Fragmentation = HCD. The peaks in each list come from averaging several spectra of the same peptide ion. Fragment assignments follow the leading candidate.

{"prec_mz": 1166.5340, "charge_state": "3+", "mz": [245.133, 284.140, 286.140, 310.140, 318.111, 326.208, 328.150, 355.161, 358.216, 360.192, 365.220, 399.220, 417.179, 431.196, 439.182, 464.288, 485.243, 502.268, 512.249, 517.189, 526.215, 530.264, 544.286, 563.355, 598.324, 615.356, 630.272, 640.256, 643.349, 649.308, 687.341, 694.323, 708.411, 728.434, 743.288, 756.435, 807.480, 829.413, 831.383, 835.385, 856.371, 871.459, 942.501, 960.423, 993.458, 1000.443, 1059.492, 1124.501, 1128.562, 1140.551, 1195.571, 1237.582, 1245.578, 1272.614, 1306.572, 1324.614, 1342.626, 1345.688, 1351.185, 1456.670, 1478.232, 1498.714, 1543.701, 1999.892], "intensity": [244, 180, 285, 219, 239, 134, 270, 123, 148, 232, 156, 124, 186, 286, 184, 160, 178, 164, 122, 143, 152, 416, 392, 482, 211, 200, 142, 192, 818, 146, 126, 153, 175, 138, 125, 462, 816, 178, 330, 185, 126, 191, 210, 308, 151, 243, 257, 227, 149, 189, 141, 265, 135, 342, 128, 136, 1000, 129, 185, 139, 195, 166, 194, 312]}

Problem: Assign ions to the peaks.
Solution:
* 694.323 = y6
* 831.383 = y7 +H
* 960.423 = y8 +E
* 1059.492 = y9 +V
* 1245.578 = y10 +W
* 1342.626 = y11 +P
* 1456.670 = y12 +N
* 1543.701 = y13 +S
* 1999.892 = y17
* 1000.443 = y17++
* 286.140 = b3 +VGE
* 417.179 = b4 +M
* 530.264 = b5 +L
* 643.349 = b6 +L
* 756.435 = b7 +I
* 871.459 = b8 +D
* 942.501 = b9 +A
* 1272.614 = b12 +SEN
* 1498.714 = b14 +PE
* 1324.614 = y11-H2O
* 512.249 = b5-H2O
* 502.268 = a5
* 615.356 = a6
* 728.434 = a7
* 245.133 = int. ML
* 284.140 = int. PW
* 310.140 = int. PET-H2O
* 318.111 = int. GEM
* 328.150 = int. PET
* 358.216 = int. MLL
* 431.196 = int. GEML
* 649.308 = int. PWVEH
* 835.385 = int. PWVEHW

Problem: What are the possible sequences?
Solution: VGEMLLIDASENPEPETESNPWVEHWGTMLS
Conf.: 99%

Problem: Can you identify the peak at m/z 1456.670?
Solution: The peak at m/z 1456.670 comes from y12, that is, the last 12 residues (NPWVEHWGTMLS), charge 1+.